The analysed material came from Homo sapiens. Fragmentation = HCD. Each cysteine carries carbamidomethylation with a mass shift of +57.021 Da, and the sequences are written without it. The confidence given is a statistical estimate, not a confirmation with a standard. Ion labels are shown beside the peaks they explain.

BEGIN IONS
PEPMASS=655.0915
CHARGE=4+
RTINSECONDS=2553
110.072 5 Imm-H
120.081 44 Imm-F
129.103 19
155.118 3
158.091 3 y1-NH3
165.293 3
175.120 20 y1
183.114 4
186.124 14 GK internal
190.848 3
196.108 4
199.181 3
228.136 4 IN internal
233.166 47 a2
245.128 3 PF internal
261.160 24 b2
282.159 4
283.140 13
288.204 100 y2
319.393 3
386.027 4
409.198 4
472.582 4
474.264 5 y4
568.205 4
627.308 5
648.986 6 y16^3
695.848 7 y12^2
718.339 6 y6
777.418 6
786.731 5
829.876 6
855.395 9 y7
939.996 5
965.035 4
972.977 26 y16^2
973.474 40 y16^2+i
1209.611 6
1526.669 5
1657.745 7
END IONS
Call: FLINGKPFYFHGVNKHEDADIR (good)
Modified residues: none
Molecular formula: C122H177N33O32
Monoisotopic mass: 2616.3237 Da
Protein: Beta-glucuronidase (GUSB, P08236)
Position in protein: 336-357
Neutral mass: 2616.337 Da